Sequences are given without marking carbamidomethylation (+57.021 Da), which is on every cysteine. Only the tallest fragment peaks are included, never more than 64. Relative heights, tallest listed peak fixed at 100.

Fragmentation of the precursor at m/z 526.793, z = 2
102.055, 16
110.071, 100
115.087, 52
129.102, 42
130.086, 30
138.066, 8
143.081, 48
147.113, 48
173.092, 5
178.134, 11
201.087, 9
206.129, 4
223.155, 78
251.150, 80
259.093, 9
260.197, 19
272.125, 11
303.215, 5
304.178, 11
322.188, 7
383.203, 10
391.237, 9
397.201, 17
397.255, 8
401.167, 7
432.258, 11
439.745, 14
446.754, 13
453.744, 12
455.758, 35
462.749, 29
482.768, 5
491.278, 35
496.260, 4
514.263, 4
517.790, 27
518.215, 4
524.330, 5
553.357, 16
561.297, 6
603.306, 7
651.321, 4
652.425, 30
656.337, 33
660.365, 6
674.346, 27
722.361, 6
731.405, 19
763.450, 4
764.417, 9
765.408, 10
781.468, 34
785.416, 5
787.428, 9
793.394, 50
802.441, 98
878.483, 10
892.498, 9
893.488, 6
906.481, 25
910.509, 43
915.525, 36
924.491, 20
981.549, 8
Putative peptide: HLAAVEERK
Probability: 0.90
Other candidates: nothing close
PTMs: none
Formula: C45H77N15O14
Monoisotopic mass: 1051.5774 Da
Matched intensity: 50%
Order not shown by the fragments: none
Fragment matches: 102.055: imm E; 110.071: imm H; 129.102: y1-H2O; 130.086: y1-NH3; 147.113: y1; 223.155: a2; 251.150: b2; 259.093: internal EE; 303.215: y2; 304.178: b3-H2O; 322.188: b3; 432.258: y3; 453.744: b8(2+); 514.263: internal VEER; 517.790: prec-H2O(2+); 561.297: y4; 660.365: y5; 731.405: y6; 785.416: y7-NH3; 802.441: y7; 878.483: a8; 906.481: b8; 915.525: y8
Looks chimeric with: AAEEVRHLK, charge 2, m/z 526.80; its peaks: 143.081: b2; 260.197: y2; 272.125: b3; 397.255: y3; 401.167: b4; 553.357: y4; 652.425: y5; 656.337: b6; 781.468: y6; 793.394: b7; 910.509: y7; 981.549: y8

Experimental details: Species of origin: Homo sapiens. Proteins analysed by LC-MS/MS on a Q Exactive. Sample conditions: method: Q Exactive, LC-MS/MS. The proteins underwent trypsin digestion. Fragmentation method: HCD.